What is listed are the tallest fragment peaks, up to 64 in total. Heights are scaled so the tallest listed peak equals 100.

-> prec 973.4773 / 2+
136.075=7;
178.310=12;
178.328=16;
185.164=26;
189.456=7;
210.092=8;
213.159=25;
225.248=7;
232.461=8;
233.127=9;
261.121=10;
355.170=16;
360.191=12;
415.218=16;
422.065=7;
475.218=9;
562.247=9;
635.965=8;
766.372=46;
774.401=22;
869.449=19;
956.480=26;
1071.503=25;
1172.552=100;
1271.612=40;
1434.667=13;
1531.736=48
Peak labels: 355.17: y3 +HQA | 869.45: y9 | 956.48: y10 +S | 1071.50: y11 +D | 1172.55: y12 +T | 1271.61: y13 +V | 1531.74: y15 +PY | 766.37: y15++ | 213.16: b2 +VL | 415.22: b4 +SD | 774.40: b7 +PYV | 185.16: a2 | 233.13: int(PY-CO) | 261.12: int(PY) | 360.19: int(PYV) | 475.22: int(DPYV) | 136.08: imm. Y
Sequence: VLSDPYVTDSSGTGIVHQA (firm)
Chemical formula: C84H132N22O31 | Precursor mass error: -1.5 ppm | Share of listed intensity explained: 83% | Bonds covered: 8 of 18 | Observed mass: 1944.940 Da | Specificity: one end was not made by the enzyme | Order taken from the database: V1-L2, S3-D4, P5-Y6, S11-V16, H17-A19

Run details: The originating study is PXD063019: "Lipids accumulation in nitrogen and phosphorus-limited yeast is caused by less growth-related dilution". Species listed for the study: Yarrowia lipolytica and Rhodotorula toruloides. Recorded for this sample: strain: IFO0880; material: cells; method: label-free data-dependent acquisition, Orbitrap Fusion Lumos. Digestion protease: trypsin. Fragmentation used: HCD.